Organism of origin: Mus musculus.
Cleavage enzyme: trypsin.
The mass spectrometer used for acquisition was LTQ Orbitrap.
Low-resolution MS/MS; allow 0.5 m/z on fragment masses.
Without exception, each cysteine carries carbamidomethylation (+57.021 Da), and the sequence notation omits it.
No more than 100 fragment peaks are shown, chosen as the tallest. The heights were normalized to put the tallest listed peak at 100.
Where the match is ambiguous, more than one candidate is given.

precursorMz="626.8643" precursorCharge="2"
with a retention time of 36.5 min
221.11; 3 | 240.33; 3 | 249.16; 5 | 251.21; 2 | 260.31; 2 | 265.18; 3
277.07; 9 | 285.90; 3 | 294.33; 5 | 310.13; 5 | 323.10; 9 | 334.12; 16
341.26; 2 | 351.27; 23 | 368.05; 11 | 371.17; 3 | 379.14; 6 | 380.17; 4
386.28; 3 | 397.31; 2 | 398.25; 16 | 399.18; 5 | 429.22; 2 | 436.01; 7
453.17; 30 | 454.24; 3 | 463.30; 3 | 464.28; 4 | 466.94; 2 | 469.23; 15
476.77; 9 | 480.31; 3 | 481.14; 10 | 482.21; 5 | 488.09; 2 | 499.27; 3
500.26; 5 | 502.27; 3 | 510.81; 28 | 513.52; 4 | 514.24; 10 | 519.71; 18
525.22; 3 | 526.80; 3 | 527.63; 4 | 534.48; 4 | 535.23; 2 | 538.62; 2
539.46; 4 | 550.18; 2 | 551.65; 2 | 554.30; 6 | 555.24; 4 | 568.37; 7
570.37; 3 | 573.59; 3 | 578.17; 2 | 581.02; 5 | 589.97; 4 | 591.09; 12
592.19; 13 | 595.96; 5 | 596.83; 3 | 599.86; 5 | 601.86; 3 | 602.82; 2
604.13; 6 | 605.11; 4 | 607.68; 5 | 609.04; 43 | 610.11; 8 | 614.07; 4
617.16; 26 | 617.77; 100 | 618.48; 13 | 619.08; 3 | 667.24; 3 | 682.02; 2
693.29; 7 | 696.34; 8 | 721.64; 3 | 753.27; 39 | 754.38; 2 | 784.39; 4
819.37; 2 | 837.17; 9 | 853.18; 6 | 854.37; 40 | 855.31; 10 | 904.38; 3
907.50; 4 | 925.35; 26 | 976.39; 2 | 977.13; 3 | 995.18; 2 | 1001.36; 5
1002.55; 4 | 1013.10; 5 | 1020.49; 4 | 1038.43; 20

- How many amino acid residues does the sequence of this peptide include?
  13 residues in total.

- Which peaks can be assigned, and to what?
  - 310.13: b3-H2O
- 323.10: y3-H2O
- 368.05: y8-H2O^2
- 371.17: a4
- 398.25: y4
- 469.23: y5
- 500.26: b5
- 510.81: y11-H2O^2
- 519.71: y11^2
- 550.18: y6-H2O
- 617.77: parent-H2O^2
- 667.24: b7-H2O
- 696.34: y7
- 753.27: y8
- 754.38: y8 13C
- 784.39: b8
- 854.37: y9
- 925.35: y10
- 1020.49: y11-H2O
- 1038.43: y11

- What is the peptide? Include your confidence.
  ITIATGQVAGTSK(+6.02) [99%]

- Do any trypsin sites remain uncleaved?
  Count: 0.